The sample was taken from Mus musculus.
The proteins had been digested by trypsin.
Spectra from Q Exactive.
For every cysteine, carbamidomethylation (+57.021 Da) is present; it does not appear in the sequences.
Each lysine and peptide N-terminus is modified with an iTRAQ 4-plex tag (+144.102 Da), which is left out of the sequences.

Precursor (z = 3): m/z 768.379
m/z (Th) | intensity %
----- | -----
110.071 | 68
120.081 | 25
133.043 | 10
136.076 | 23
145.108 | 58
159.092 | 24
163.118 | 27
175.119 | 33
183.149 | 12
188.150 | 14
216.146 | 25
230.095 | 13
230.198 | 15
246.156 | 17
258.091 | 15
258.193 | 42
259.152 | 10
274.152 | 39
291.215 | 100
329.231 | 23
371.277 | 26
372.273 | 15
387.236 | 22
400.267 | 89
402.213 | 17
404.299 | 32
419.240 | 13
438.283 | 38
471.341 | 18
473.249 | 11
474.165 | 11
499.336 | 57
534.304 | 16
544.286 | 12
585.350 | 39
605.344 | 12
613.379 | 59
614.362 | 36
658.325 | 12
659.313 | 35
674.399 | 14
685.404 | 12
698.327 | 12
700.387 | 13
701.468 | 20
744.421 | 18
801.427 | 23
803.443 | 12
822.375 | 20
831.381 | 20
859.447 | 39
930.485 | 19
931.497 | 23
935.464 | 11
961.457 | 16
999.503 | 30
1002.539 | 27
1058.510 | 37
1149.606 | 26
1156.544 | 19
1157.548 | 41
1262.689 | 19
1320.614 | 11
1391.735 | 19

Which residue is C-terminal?
Lysine, i.e. K.

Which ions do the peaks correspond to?
y1 +K = 291.215 | y2 +F = 438.283 | y3 +F = 585.350 | y5 +TD = 801.427 | y6 +C = 961.457 | y7 +P = 1058.510 | b1 +L = 258.193 | b2 +I = 371.277 | b3 +Q = 499.336 | b4 +N = 613.379 | b5 +M = 744.421 | b6 +D = 859.447 | b7 +A = 930.485 | b8-H2O = 999.503 | a1 = 230.198 | a3 = 471.341 | int PCTD = 474.165 | imm(F) = 120.081 | imm(C(cam)) = 133.043 | whole tag = 145.108

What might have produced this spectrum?
LIQNMDASVEPCTDFFK, probability 99%